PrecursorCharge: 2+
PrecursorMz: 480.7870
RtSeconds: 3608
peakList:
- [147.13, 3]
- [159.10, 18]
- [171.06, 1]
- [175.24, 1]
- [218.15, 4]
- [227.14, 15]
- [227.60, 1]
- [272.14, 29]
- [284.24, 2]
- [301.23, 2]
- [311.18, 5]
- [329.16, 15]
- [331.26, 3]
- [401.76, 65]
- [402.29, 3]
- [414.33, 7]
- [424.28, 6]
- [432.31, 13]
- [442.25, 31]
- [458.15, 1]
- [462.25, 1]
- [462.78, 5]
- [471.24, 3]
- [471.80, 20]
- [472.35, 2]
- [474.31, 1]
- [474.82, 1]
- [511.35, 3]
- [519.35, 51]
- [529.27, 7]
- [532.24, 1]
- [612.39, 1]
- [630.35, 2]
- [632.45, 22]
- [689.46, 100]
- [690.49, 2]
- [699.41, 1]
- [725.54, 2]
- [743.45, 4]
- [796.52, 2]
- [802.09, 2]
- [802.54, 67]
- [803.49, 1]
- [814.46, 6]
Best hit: SALGLSTIAK
Certainty: confident
PTMs: none
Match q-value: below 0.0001
Organism: Prymnesium parvum
Observed mass: 959.559 Da
Order not shown by the fragments: S1-A2
Identified fragments: y1 at 147.13 | y2 at 218.15 | y3 at 331.26 | y4 at 432.31 | y5 at 519.35 | y6 at 632.45 | y7 at 689.46 | y8 at 802.54 | y8++ at 401.76 | b2 at 159.10 | b3 at 272.14 | b4 at 329.16 | b5 at 442.25 | b6 at 529.27 | b7 at 630.35 | b8 at 743.45 | b9 at 814.46 | b4-H2O at 311.18 | b5-H2O at 424.28 | b6-H2O at 511.35 | b7-H2O at 612.39 | b9-H2O at 796.52 | a4 at 301.23 | prec-H2O++ at 471.80 | y7 isotope at 690.49 | y8 isotope at 803.49

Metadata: Material from Prymnesium parvum was analysed. Sample details: strain: 12B1; material: lyophilized cell pellet; extract: tryptic peptides (urea/SDS lysate). Proteins were subjected to digestion with trypsin. Instrument: Orbitrap Fusion (fragmentation by CID). Low-resolution MS/MS; allow 0.5 m/z on fragment masses.